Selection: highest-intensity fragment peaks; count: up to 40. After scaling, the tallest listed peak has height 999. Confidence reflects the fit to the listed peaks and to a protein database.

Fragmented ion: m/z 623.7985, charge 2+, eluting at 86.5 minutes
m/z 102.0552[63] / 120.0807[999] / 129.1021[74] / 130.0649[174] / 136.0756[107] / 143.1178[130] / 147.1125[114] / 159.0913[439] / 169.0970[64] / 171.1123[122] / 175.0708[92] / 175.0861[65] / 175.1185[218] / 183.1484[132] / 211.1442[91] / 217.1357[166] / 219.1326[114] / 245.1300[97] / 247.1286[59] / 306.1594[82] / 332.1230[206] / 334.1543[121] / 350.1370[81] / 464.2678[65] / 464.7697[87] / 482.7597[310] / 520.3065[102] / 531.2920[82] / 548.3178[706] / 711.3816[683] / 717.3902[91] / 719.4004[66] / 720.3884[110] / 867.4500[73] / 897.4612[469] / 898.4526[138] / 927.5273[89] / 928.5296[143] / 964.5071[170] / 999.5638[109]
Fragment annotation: 175.1185 [y1 +R]; 548.3178 [y4 +PYI]; 711.3816 [y5 +Y]; 897.4612 [y6 +W]; 350.1370 [b3 +DSF]; 531.2920 [y4-NH3]; 332.1230 [b3-H2O]; 175.0708 [a2]; 306.1594 [int(FW-CO)]; 334.1543 [int(FW)]; 120.0807 [immonium F]; 136.0756 [immonium Y]; 159.0913 [immonium W]
Peptide call: DSFWYPYIR (99%)
Monoisotopic mass: 1245.5819 Da; Share of listed intensity explained: 59%; Cleavages seen: 4 of 8; Protein: Rubisco LSMT substrate-binding domain-containing protein (AXG93_4876s1110, A0A176WC59); Residues: 203-211; Organism: Marchantia polymorpha; Precursor neutral mass: 1245.582 Da; Order not fixed by the main ion series: D1-F3, P6-I8

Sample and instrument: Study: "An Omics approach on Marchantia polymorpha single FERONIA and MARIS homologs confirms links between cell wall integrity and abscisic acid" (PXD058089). organism=Marchantia polymorpha. The sample was digested using trypsin. Fragment spectra were generated by HCD and measured on Q Exactive Plus.